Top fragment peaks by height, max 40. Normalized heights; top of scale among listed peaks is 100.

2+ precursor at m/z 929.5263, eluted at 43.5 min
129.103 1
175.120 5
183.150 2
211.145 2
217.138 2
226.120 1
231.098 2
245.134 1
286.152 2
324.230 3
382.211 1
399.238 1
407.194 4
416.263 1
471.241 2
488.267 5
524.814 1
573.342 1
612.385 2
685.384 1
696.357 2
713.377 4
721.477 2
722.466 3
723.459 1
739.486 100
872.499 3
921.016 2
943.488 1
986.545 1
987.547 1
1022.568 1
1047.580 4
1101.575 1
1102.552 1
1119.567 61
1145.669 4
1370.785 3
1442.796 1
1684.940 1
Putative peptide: MLSRPQPPPDPLLLQR (confidence 0.90)
PTMs: none
Formula: C83H140N24O22S
Theoretical neutral mass: 1857.0295 Da
Error: +4.6 ppm
Explained intensity: 90%
Cleavages seen: 7 of 15
Protein: Fermitin family homolog 3 (FERMT3, Q86UX7)
Location: 197-212
Species: Homo sapiens
Neutral mass: 1857.038 Da
Order not fixed by the main ion series: M1-L2, S3-R4, P5-Q6, P8-D10, P11-L13, L14-Q15
Peaks accounted for: y1 175.12, y3 416.26, y6 739.49, y9++ 524.81, y10 1145.67, y10++ 573.34, y12 1370.79, b2 245.13, b4 488.27, b6 713.38, b10 1119.57, b13 1442.80, y2-NH3 286.15, y3-NH3 399.24, y6-NH3 722.47, b4-NH3 471.24, b6-NH3 696.36, a2 217.14, a6 685.38, p-NH3++ 921.02, int. PL-CO 183.15, int. PL 211.15, int. PQ 226.12, int. PLL 324.23, int. PPPD 407.19

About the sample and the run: The sample comes from Homo sapiens. The method of fragmentation was HCD.